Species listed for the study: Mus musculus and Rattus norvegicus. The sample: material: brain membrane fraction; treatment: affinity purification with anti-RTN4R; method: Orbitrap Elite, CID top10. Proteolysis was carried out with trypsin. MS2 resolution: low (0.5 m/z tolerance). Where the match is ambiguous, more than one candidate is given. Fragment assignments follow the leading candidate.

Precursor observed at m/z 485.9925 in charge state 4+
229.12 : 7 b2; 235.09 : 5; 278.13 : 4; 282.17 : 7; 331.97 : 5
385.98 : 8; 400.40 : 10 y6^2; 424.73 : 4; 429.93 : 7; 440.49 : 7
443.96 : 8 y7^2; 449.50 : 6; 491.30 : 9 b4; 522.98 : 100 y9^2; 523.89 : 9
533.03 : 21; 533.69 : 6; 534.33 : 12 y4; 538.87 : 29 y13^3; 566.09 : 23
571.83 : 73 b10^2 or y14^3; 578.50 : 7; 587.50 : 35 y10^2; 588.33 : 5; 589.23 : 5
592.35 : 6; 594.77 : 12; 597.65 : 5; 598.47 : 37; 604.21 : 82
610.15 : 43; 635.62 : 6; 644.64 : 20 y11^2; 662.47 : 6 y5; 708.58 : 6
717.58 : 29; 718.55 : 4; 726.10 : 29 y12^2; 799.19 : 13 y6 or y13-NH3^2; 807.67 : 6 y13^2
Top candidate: [Formyl]-ISVYYNEASSHKYVPR
Confidence in the match: 65%
Alternative assignments: IS[Formyl]VYYNEASSHKYVPR 15%; anything else 20%
Localization is not certain.
Precursor neutral mass: 1939.941 Da